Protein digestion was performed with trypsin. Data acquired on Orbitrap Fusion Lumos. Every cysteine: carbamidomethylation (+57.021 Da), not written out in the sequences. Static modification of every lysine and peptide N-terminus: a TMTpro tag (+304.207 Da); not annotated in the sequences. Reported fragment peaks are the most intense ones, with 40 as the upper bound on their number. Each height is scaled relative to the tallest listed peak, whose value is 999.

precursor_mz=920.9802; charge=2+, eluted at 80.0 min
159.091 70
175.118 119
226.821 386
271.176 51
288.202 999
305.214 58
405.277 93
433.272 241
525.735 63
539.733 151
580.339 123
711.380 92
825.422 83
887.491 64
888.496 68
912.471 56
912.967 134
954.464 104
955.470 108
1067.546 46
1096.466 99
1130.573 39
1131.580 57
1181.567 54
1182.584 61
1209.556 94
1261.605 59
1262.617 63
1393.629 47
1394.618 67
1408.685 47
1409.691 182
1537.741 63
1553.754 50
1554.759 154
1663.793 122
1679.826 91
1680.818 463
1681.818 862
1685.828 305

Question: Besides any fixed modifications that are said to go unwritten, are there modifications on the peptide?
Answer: No, there is none to report.

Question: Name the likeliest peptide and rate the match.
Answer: QFMNELNSGLDLR
Confidence in the match: 0.99
Lower-ranked matches: none

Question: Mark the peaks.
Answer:
175.118 y1
271.176 y2-NH3
288.202 y2
305.214 cleaved tag
405.277 a1
433.272 b1
580.339 b2
711.380 b3
825.422 b4
887.491 y8
888.496 y8 iso1
912.471 parent-NH3(2+)
954.464 b5
955.470 b5 iso1
1067.546 b6
1130.573 y10
1261.605 y11
1262.617 y11 iso1
1408.685 y12
1553.754 b11

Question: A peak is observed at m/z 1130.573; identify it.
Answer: The identity of the m/z 1130.573 peak is y10: the last 10 residues (NELNSGLDLR), charge 1+.

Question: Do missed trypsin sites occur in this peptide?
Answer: Zero.

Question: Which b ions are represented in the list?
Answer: b1, b2, b3, b4, b5, b6 and b11.